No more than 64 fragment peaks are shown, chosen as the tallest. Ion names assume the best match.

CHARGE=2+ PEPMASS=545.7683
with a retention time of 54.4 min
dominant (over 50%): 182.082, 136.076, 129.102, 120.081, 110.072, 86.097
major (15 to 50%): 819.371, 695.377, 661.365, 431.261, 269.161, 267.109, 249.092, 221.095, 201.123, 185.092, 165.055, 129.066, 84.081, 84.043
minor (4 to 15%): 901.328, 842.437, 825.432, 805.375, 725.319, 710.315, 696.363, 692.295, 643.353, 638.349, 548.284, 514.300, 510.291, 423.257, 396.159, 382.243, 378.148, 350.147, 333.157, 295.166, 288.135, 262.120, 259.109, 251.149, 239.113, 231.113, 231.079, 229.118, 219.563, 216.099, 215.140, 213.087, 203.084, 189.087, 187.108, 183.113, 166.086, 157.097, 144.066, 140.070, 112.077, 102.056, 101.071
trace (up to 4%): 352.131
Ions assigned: y1 +Y = 182.082 | y2 +L = 295.166 | y3 +K = 423.257 | y4 +S = 510.291 | y5 +Q = 638.349 | y6 +G = 695.377 | y7 +F = 842.437 | b2 +M[+15.9949]T = 249.092 | b3 +F = 396.159 | b2-CH4SO = 185.092 | b2-H2O = 231.079 | b3-H2O = 378.148 | a2 = 221.095 | QS internal = 216.099 | FGQ internal = 333.157 | Imm-K-NH3 = 84.081 | Imm-L/I = 86.097 | Imm-Q = 101.071 | Imm-F = 120.081 | Imm-Y = 136.076
Best match: M[+15.9949]TFGQSKLY [near certain, 99%]
PTMs: oxidation on M1
Theoretical neutral mass: 1089.5165 Da
Precursor mass error: +5.1 ppm
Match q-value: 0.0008
Measured neutral mass: 1089.522 Da
Order not fixed by the main ion series: M1-T2

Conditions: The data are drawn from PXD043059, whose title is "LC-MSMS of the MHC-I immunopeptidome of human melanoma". The sample under study is from Homo sapiens. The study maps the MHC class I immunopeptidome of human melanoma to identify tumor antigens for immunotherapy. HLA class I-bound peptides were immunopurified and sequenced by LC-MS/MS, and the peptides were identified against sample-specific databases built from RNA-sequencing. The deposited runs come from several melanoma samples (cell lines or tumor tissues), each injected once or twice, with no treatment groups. Digestion protocol: none (no protease). These spectra were measured on orbitrap.